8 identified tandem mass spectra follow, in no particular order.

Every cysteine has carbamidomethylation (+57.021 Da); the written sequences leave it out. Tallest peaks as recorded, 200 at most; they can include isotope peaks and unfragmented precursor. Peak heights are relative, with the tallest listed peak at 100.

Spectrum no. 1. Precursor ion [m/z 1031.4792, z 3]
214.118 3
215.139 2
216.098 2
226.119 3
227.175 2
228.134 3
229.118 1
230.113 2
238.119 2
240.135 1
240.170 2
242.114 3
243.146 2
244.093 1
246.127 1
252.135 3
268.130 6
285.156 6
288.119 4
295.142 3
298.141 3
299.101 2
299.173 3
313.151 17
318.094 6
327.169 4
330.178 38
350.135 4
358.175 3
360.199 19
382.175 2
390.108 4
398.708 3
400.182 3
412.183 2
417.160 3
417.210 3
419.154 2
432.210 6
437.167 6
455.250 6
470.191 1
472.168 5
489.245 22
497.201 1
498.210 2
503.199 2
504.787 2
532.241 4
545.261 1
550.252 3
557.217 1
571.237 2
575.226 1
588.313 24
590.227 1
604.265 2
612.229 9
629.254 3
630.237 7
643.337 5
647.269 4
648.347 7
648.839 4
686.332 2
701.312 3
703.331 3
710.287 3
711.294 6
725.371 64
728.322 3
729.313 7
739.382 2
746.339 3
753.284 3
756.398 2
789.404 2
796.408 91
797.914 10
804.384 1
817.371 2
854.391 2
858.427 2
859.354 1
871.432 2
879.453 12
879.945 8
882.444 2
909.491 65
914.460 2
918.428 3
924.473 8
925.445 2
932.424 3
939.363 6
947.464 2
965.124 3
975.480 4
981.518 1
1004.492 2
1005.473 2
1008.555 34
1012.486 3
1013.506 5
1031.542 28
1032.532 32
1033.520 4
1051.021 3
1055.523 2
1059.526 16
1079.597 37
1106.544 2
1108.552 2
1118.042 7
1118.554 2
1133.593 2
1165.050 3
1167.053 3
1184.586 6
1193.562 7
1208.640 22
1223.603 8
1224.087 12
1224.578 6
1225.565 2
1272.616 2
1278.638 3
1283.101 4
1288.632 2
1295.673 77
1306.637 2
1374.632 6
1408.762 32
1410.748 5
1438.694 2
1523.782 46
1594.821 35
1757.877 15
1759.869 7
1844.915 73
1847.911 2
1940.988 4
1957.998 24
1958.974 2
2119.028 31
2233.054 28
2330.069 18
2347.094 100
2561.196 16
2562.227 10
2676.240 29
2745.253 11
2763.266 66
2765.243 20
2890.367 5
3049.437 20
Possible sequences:
- SAK[Carbamyl]SDDVNDCLSYADISEAVIAHVEGQR (90%)
Identified fragments: {"214.118": "internal VN", "229.118": "internal DI", "243.146": "internal AK[Carbamyl]", "288.119": "internal SEA", "313.151": "b3-NH3", "318.094": "internal SDD", "330.178": "b3", "350.135": "internal YAD", "360.199": "y3", "390.108": "internal NDC", "398.708": "y7^2", "400.182": "b4-NH3", "417.160": "internal SDDV", "417.210": "b4", "437.167": "internal SYAD", "455.250": "y8^2", "489.245": "y4", "504.787": "y9^2", "532.241": "b5", "588.313": "y5", "629.254": "b6-H2O", "630.237": "b6-NH3", "647.269": "b6", "648.347": "y12^2", "725.371": "y6", "728.322": "b7-H2O", "729.313": "b7-NH3", "746.339": "b7", "789.404": "y15-NH3^2", "796.408": "y7", "797.914": "y15^2", "879.453": "y16^2", "909.491": "y8", "914.460": "y17-NH3^2", "1008.555": "y9", "1051.021": "y19-NH3^2", "1059.526": "y19^2", "1079.597": "y10", "1165.050": "y21-H2O^2", "1208.640": "y11", "1223.603": "y22^2", "1278.638": "y12-NH3", "1295.673": "y12", "1408.762": "y13", "1523.782": "y14", "1594.821": "y15", "1757.877": "y16", "1844.915": "y17", "1940.988": "y18-NH3", "1957.998": "y18", "2233.054": "y20", "2330.069": "y21-NH3", "2347.094": "y21", "2561.196": "y23", "2676.240": "y24", "2745.253": "y25-H2O", "2763.266": "y25"}

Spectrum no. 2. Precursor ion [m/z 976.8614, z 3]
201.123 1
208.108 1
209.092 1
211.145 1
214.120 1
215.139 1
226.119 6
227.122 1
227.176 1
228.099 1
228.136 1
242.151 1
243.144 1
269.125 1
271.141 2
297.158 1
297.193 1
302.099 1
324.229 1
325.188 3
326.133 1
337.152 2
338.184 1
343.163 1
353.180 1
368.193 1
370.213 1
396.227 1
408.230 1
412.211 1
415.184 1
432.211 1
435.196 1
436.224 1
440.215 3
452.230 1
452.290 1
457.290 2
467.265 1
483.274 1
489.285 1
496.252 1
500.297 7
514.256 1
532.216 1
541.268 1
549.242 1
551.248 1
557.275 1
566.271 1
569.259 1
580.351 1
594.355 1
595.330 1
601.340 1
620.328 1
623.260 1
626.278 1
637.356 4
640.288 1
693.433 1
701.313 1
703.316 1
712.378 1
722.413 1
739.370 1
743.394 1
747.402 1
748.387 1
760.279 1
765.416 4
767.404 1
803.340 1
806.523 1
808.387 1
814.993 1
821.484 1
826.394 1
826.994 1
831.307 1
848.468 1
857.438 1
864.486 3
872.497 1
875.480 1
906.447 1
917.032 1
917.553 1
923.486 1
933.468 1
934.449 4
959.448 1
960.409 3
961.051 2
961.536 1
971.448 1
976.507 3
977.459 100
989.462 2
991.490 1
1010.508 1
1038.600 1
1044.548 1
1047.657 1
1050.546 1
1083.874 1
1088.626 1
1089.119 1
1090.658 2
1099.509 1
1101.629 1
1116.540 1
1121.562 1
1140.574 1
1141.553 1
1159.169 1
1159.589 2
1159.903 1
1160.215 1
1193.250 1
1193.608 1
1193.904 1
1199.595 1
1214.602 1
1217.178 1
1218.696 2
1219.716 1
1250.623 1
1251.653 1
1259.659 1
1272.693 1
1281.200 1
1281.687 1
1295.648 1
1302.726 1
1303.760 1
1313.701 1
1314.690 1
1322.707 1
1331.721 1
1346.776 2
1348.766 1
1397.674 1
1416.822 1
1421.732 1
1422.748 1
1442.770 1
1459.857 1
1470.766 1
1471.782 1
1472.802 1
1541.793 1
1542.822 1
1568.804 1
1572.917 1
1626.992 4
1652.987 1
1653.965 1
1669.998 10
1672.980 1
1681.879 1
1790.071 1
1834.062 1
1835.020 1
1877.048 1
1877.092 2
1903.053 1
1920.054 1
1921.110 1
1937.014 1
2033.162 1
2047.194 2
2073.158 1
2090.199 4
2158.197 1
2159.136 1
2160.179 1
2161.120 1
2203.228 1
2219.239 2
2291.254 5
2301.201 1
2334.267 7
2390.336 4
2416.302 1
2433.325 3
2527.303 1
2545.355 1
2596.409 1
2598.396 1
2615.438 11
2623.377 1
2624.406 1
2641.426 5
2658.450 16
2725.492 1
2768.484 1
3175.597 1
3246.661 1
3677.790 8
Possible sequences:
- AAQPQVDEGLSYPLLQQLLVQHPGK[Carbamyl]R (85%)
Identified fragments: {"201.123": "internal LS", "211.145": "internal PL", "226.119": "internal QP", "227.122": "internal QP 13C", "227.176": "internal LL", "228.136": "internal QV", "242.151": "internal LQ", "243.144": "a3", "271.141": "b3", "297.158": "internal AQP", "302.099": "internal DEG", "324.229": "internal PLL", "325.188": "internal PQV", "343.163": "internal QVD", "368.193": "b4", "370.213": "internal LQQ", "415.184": "internal DEGL", "440.215": "internal PQVD", "452.290": "internal PLLQ", "483.274": "y4-NH3", "489.285": "y8^2", "496.252": "b5", "500.297": "y4", "569.259": "internal PQVDE", "580.351": "internal PLLQQ", "601.340": "y10-NH3^2", "620.328": "y5-NH3", "626.278": "internal PQVDEG", "637.356": "y5", "693.433": "internal PLLQQL", "748.387": "y6-NH3", "765.416": "y6", "826.994": "y14-NH3^2", "864.486": "y7", "917.032": "y15^2", "991.490": "b10-H2O", "1090.658": "y9", "1217.178": "y21^2", "1272.693": "y22-NH3^2", "1281.200": "y22^2", "1346.776": "y11", "1459.857": "y12", "1669.998": "y14", "1903.053": "y16-NH3", "2033.162": "y17", "2073.158": "y18-NH3", "2090.199": "y18", "2219.239": "y19", "2334.267": "y20", "2416.302": "y21-NH3", "2433.325": "y21", "2641.426": "y23-NH3", "2658.450": "y23", "2768.484": "y24-H2O"}

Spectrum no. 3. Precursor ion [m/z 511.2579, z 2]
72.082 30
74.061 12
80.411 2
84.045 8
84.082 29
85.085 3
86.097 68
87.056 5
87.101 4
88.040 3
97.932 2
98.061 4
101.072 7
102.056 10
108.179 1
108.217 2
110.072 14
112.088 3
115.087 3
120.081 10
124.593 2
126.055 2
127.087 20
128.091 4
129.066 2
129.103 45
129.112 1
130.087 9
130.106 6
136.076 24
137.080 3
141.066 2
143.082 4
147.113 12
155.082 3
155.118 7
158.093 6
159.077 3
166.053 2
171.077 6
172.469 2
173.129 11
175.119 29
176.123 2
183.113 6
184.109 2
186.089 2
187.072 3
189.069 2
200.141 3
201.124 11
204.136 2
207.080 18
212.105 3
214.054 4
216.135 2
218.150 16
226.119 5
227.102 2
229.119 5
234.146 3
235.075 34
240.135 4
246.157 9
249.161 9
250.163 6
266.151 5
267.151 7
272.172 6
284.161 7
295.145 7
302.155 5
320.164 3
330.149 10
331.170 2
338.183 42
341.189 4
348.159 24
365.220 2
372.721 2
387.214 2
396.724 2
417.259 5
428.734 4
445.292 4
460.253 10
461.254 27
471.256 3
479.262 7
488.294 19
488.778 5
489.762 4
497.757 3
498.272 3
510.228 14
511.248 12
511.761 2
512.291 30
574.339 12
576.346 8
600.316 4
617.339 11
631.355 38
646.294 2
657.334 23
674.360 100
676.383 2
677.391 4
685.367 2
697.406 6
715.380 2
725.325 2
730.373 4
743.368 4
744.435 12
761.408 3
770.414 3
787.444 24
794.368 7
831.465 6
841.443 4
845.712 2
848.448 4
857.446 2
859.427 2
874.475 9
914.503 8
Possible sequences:
- M[Oxidation]SIGEAK[Carbamyl]AR (90%)
Identified fragments: {"84.045": "E-H2O immonium", "86.097": "L/I immonium", "87.101": "L/I immonium 13C", "102.056": "E immonium", "112.088": "R-NH3 immonium", "158.093": "y1-NH3", "171.077": "b2-CH4SO", "175.119": "y1", "176.123": "y1 13C", "207.080": "a2", "235.075": "b2", "246.157": "y2", "284.161": "b3-CH4SO", "320.164": "a3", "330.149": "b3-H2O", "348.159": "b3", "417.259": "y3", "428.734": "y8-H2O^2", "479.262": "prec-CH4SO^2", "488.294": "y4", "600.316": "y5-NH3", "617.339": "y5", "657.334": "y6-NH3", "674.360": "y6", "770.414": "y7-NH3", "787.444": "y7", "857.446": "y8-NH3", "874.475": "y8"}

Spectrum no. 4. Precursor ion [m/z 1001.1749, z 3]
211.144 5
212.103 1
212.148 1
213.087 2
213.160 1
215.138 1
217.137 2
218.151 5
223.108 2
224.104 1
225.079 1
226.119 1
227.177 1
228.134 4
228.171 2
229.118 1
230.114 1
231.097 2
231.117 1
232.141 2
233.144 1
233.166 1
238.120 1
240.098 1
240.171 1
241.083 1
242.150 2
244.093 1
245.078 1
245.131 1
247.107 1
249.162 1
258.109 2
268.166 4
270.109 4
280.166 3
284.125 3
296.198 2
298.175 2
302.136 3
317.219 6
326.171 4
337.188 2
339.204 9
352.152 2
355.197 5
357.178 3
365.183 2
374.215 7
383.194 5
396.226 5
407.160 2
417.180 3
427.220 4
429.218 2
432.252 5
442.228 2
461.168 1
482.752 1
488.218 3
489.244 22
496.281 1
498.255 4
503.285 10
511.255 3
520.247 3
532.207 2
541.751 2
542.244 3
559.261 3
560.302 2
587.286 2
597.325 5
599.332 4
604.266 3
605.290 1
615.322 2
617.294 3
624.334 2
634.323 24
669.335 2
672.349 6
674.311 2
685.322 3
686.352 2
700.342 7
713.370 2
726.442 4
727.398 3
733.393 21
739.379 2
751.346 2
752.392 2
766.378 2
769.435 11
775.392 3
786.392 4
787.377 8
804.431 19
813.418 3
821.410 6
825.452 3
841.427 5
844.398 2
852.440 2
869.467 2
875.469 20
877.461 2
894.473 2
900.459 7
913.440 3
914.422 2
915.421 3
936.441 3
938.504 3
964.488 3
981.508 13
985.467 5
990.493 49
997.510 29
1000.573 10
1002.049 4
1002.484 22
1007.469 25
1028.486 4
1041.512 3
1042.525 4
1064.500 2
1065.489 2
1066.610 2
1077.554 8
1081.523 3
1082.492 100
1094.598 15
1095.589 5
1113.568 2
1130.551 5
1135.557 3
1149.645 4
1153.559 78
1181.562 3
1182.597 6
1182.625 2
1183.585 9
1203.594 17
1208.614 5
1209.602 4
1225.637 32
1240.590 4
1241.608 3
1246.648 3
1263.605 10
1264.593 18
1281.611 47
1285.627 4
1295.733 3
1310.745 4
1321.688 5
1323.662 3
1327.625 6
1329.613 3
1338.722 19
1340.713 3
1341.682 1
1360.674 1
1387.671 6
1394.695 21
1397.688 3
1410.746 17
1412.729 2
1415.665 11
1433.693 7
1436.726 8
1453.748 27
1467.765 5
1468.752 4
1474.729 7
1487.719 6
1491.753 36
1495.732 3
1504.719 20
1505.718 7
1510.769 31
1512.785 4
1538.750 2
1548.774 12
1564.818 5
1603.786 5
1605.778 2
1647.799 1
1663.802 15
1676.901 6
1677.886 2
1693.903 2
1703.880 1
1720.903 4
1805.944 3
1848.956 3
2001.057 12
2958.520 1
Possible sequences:
- LAQEK[Carbamyl]RPDLMIDGPLQYDAAVMADVAK (90%)
Identified fragments: {"211.144": "internal PL", "212.148": "internal PL 13C", "213.087": "internal PD", "217.137": "internal LM-CO", "218.151": "y2", "229.118": "internal DL", "230.114": "internal QE-CO", "231.117": "internal VM", "240.098": "internal QE-H2O", "242.150": "internal LQ", "245.131": "internal LM", "258.109": "internal QE", "268.166": "internal GPL", "270.109": "internal DGP", "317.219": "y3", "326.171": "internal PDL", "339.204": "internal PLQ", "357.178": "internal DAAV", "383.194": "internal IDGP", "396.226": "internal GPLQ", "407.160": "internal QYD", "417.180": "internal MIDG", "442.228": "b4", "482.752": "b8-NH3^2", "503.285": "y5", "617.294": "y6-NH3", "634.323": "y6", "685.322": "internal PDLMID", "733.393": "y7", "766.378": "y15-NH3^2", "769.435": "b6", "804.431": "y8", "852.440": "b15-NH3^2", "875.469": "y9", "964.488": "b8-NH3", "981.508": "b8", "990.493": "y10", "997.510": "b17-H2O^2", "1094.598": "b9", "1135.557": "y11-H2O", "1153.559": "y11", "1208.614": "b10-NH3", "1225.637": "b10", "1263.605": "y12-H2O", "1264.593": "y12-NH3", "1281.611": "y12", "1285.627": "b23^2", "1321.688": "b11-NH3", "1338.722": "b11", "1394.695": "y13", "1436.726": "b12-NH3", "1453.748": "b12", "1474.729": "y14-NH3", "1491.753": "y14", "1510.769": "b13", "1548.774": "y15", "1663.802": "y16", "1703.880": "b15-NH3", "1720.903": "b15", "1848.956": "b16"}

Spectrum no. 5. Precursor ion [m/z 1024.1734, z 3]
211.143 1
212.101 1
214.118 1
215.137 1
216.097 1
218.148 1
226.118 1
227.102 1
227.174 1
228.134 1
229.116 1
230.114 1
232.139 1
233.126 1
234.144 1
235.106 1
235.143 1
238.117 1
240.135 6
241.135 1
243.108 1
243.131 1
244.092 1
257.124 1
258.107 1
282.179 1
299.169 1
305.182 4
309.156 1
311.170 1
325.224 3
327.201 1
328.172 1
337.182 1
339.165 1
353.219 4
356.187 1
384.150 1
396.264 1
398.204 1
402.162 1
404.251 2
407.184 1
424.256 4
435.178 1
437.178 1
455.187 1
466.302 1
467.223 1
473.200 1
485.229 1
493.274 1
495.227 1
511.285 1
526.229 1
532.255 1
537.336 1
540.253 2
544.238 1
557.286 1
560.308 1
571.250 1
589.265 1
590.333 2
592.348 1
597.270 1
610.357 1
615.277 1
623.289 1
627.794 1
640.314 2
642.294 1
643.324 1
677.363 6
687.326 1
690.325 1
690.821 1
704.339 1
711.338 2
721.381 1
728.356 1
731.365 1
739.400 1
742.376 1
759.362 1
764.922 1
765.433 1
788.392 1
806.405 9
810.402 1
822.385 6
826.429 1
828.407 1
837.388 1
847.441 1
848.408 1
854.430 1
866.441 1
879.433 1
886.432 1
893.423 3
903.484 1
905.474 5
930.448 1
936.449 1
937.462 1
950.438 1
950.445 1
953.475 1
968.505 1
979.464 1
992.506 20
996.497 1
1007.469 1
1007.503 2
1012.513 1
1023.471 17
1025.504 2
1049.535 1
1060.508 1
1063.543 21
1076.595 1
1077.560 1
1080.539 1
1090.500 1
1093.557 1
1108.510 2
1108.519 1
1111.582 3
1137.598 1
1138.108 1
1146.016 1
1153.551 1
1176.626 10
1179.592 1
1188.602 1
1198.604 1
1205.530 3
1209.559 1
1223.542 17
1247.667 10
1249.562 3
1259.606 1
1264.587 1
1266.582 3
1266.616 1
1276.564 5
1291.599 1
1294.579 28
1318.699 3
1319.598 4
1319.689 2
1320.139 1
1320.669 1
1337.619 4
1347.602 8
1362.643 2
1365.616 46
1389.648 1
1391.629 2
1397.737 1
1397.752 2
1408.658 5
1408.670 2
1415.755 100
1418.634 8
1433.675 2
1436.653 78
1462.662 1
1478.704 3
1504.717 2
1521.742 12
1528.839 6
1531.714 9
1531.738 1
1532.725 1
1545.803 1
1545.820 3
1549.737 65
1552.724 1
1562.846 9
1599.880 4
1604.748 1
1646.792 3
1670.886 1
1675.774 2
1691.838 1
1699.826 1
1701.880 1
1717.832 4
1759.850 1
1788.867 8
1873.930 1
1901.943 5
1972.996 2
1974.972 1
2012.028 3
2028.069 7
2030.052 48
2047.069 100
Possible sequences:
- GGGRPDMAQAGGTDAAALPQALASVESWVSAK at M+1 (90%)
Identified fragments: {"218.148": "y2", "305.182": "y3", "328.172": "b4", "404.251": "y4", "540.253": "b6", "590.333": "y5", "677.363": "y6", "788.392": "y7-H2O", "806.405": "y7", "905.474": "y8", "992.506": "y9", "1063.543": "y10", "1176.626": "y11", "1247.667": "y12"}

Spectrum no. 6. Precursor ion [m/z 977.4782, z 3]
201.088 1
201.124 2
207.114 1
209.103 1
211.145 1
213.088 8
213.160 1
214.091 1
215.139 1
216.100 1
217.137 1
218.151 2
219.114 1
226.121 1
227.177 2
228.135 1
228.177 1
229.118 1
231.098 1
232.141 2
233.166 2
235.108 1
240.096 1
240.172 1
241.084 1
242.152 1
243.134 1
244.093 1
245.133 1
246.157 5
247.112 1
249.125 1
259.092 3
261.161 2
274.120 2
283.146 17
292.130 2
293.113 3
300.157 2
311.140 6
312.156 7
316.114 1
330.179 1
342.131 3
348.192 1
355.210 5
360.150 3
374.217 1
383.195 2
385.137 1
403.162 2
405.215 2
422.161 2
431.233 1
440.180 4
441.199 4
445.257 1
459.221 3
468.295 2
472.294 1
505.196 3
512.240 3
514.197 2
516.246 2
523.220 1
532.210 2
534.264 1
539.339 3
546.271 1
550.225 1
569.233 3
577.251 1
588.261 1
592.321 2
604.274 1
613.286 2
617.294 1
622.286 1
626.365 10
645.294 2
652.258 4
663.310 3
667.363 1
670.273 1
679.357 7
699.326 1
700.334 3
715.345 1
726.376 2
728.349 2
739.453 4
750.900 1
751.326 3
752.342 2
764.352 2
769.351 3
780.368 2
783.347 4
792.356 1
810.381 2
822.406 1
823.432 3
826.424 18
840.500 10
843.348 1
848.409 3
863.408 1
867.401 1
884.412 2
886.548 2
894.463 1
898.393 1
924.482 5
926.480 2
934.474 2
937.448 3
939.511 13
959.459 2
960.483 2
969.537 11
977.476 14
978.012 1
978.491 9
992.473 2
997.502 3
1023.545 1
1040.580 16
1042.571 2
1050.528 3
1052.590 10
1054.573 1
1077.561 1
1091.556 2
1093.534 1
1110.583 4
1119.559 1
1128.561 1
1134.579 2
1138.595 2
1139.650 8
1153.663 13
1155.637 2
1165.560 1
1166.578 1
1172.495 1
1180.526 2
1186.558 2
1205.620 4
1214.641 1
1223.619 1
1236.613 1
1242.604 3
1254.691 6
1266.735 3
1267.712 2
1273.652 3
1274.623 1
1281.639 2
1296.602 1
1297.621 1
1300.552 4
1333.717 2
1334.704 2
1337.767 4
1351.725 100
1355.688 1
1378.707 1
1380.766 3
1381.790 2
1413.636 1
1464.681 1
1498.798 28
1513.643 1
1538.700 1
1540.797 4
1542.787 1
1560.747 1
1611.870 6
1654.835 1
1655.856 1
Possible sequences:
- FYEETVEEGSFLFPDVAETLSALHAK at M+1 (99%)
Identified fragments: {"201.088": "internal AE", "201.124": "y2-NH3", "207.114": "internal SF-CO", "209.103": "internal HA", "213.088": "internal PD", "214.091": "internal PD 13C", "215.139": "internal TL", "218.151": "y2", "229.118": "internal VE", "231.098": "internal ET", "233.166": "internal FL-CO", "235.108": "internal SF", "241.084": "internal EE-H2O", "259.092": "internal EE", "261.161": "internal FL", "274.120": "internal GSF-H2O", "283.146": "a2", "292.130": "internal GSF", "293.113": "internal YE", "300.157": "internal VAE", "311.140": "b2", "312.156": "internal PDV", "316.114": "internal EEG", "348.192": "internal SFL", "355.210": "y3", "383.195": "internal PDVA", "405.215": "internal GSFL", "422.161": "internal YEE", "440.180": "b3", "468.295": "y4", "512.240": "internal PDVAE", "539.339": "y5", "569.233": "b4", "613.286": "internal PDVAET", "626.365": "y6", "652.258": "b5-H2O", "667.363": "y13-H2O^2", "670.273": "b5", "739.453": "y7", "751.326": "b6-H2O", "769.351": "b6", "840.500": "y8", "898.393": "b7", "969.537": "y9", "1023.545": "y10-NH3", "1040.580": "y10", "1139.650": "y11", "1236.613": "y23-H2O^2", "1254.691": "y12", "1300.552": "b11-H2O", "1333.717": "y13-H2O", "1351.725": "y13", "1413.636": "b12-H2O", "1498.798": "y14", "1611.870": "y15"}

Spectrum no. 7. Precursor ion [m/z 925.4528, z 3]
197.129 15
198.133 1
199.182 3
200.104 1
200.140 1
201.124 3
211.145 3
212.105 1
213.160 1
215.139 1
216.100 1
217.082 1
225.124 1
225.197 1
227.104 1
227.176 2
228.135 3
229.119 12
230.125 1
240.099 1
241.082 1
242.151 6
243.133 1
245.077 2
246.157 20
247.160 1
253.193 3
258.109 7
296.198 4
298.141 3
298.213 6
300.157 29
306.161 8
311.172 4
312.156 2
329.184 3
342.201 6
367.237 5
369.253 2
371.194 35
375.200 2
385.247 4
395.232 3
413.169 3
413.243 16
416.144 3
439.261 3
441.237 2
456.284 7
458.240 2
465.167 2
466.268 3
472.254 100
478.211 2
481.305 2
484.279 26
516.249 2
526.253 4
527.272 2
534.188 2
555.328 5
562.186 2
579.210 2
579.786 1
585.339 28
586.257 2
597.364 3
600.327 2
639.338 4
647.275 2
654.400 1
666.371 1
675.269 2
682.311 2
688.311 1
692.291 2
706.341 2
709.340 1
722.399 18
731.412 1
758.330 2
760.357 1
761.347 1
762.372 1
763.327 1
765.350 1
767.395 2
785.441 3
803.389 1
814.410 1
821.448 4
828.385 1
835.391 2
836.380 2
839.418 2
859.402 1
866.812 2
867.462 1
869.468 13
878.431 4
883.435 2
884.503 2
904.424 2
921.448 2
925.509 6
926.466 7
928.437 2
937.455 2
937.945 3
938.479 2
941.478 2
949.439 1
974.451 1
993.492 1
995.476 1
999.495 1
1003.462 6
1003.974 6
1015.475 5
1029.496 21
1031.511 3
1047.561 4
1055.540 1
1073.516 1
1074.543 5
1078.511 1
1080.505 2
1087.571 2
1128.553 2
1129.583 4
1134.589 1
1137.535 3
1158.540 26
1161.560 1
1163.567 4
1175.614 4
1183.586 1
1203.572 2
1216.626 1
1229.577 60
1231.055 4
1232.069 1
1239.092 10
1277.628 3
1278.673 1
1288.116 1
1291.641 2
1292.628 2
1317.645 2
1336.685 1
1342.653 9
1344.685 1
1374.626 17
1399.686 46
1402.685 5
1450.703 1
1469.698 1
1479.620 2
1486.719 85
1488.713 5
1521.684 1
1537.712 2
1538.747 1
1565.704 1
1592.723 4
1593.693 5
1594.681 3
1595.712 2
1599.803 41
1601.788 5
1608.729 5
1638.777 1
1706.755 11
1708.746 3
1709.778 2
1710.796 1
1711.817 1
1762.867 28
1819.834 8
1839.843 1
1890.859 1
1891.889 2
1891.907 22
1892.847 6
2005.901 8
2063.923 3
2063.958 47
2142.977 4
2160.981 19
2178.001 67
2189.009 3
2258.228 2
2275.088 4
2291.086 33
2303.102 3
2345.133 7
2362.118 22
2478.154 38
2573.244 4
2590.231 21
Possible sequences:
- AIIDALNGDEYLSGLAECFHLPEAR (99%)
Identified fragments: {"199.182": "internal II-CO", "200.140": "internal LN-CO", "201.124": "internal LS", "211.145": "internal LP", "217.082": "internal DE-CO", "227.104": "internal PE", "227.176": "internal II", "228.135": "internal LN", "229.119": "internal ID", "230.125": "internal ID 13C", "242.151": "internal GLA", "245.077": "internal DE", "246.157": "y2", "247.160": "y2 13C", "298.141": "internal PEA", "298.213": "b3", "300.157": "internal IDA", "329.184": "internal SGLA", "342.201": "internal IID", "371.194": "internal GLAE", "375.200": "y3", "385.247": "a4", "395.232": "b4-H2O", "413.243": "b4", "416.144": "internal NGDE", "456.284": "a5", "465.167": "internal GDEY", "466.268": "b5-H2O", "472.254": "y4", "484.279": "b5", "585.339": "y5", "597.364": "b6", "722.399": "y6", "869.468": "y7", "937.455": "y16-H2O^2", "937.945": "y16-NH3^2", "995.476": "b10-NH3", "1029.496": "y8", "1080.505": "y19-H2O^2", "1137.535": "y20-NH3^2", "1158.540": "y9", "1229.577": "y10", "1342.653": "y11", "1399.686": "y12", "1469.698": "y13-NH3", "1486.719": "y13", "1599.803": "y14", "1762.867": "y15", "1891.907": "y16", "2063.958": "y18", "2160.981": "y19-NH3", "2178.001": "y19", "2291.086": "y20", "2303.102": "b21", "2362.118": "y21", "2590.231": "y23"}

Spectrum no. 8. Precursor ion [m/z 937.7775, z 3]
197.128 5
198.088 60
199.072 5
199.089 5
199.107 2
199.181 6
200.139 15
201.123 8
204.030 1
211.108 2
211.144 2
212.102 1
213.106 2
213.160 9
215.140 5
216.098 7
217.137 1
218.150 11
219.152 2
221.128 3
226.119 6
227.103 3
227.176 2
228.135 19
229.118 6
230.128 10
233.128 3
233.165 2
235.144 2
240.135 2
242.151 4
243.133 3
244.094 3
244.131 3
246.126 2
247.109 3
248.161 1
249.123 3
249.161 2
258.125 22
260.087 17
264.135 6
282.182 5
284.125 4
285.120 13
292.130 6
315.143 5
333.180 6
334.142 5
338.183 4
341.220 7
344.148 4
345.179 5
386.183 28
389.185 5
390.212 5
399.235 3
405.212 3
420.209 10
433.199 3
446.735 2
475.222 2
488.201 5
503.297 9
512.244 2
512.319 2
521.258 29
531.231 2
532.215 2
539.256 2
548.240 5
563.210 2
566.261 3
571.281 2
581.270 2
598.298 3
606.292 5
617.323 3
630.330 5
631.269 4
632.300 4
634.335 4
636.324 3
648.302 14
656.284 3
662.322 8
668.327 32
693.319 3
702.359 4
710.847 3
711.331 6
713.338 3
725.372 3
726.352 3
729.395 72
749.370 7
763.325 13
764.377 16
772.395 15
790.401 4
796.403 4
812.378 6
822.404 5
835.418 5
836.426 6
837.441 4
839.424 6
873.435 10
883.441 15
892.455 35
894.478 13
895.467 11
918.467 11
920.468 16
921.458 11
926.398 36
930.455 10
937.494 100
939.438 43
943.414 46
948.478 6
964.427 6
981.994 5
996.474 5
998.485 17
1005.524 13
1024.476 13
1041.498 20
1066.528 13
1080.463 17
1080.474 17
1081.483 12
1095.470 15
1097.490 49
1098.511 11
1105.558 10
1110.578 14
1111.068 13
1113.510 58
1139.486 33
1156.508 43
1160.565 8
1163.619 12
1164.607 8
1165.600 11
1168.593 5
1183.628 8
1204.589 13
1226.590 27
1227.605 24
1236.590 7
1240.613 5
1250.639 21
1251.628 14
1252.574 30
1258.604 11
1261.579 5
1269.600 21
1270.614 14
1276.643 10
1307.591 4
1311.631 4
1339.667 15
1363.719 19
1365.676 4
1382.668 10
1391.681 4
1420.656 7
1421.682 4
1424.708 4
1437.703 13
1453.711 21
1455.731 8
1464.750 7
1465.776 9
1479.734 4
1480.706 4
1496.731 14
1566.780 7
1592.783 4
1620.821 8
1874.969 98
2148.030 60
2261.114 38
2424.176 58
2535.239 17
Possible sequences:
- AWQYLGEGDTSHTLSGTLYPEITGGR at M+2 (90%)
Identified fragments: {"198.088": "internal TGG-H2O", "199.089": "internal TGG-H2O 13C", "216.098": "internal TGG", "230.128": "a2", "244.094": "internal GEG", "258.125": "b2", "386.183": "b3", "390.212": "y4", "405.212": "internal QYL", "446.735": "y8^2", "503.297": "y5", "531.231": "b4-H2O", "532.215": "b4-NH3", "617.323": "y12-NH3^2", "634.335": "a5", "662.322": "b5", "729.395": "y7", "836.426": "y16-NH3^2", "892.455": "y8", "895.467": "y17^2", "1005.524": "y9", "1163.619": "y11", "1250.639": "y12", "1252.574": "b23-NH3^2", "1276.643": "y24^2", "1363.719": "y13", "1464.750": "y14", "2148.030": "y21", "2261.114": "y22", "2424.176": "y23", "2535.239": "y24-NH3"}

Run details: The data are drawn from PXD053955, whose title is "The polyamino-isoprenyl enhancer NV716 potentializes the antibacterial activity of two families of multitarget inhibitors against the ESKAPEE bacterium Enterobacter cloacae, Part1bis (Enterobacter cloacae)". The sample derives from Enterobacter cloacae. Digestion: trypsin. Spectra were acquired on Q Exactive Plus. Fragment peaks have been charge-reduced to 1+ wherever their charge could be determined.